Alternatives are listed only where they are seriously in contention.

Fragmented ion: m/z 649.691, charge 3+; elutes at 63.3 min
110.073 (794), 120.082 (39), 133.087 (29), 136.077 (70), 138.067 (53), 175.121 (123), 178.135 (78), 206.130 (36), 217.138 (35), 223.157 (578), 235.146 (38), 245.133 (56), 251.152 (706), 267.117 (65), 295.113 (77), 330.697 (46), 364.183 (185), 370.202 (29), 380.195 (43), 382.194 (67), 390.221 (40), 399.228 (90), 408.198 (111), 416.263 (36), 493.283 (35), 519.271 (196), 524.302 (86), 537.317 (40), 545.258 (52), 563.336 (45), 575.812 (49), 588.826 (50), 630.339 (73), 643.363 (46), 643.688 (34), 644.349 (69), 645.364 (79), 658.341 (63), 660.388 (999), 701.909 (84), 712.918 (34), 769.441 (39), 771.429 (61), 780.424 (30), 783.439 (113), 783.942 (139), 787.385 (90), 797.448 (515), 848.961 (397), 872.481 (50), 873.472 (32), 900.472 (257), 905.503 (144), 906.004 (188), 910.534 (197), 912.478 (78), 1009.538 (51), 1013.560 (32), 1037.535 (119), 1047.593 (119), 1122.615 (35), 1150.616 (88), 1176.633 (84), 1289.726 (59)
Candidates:
- HLMYLLEHLHPFLQR: 99%
Modified residues: none; Matched intensity: 91%; From protein: Beta-1,4-galactosyltransferase 4 (B4GALT4, O60513); Residues: 136-150; Residues whose order the peaks leave open: L13-Q14
Ion assignments: 660.388 is y5, 110.073 is H immonium, 251.152 is b2, 223.157 is a2, 797.448 is y6, 848.961 is y13^2, 900.472 is b7, 910.534 is y7, 519.271 is b8^2, 906.004 is y14^2 M+1, 364.183 is b3-H2O, 905.503 is y14^2, 783.942 is y12^2 M+1, 175.121 is y1, 1037.535 is b8, 1047.593 is y8, 783.439 is y12^2, 408.198 is internal LMY, 399.228 is y6^2, 1150.616 is b9, 524.302 is y8^2, 701.909 is y11^2, 1176.633 is y9, 645.364 is y10^2, 295.113 is internal MY, 136.077 is Y immonium, 382.194 is b3, 267.117 is internal MY-CO, 658.341 is b5, 771.429 is b6, 1289.726 is y10, 245.133 is internal LM, 545.258 is b4, 1009.538 is a8, 872.481 is a7, 588.826 is y9^2, 575.812 is b9^2, 643.363 is y5-NH3, 330.697 is y5^2, 563.336 is y4, 380.195 is internal LEH, 120.082 is F immonium, 416.263 is y3, 217.138 is internal LM-CO, 493.283 is internal LLEH, 1122.615 is a9, 643.688 is precursor-H2O^3, 780.424 is y6-NH3

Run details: Taxon: Homo sapiens. The protease here was trypsin. Acquired with HCD fragmentation.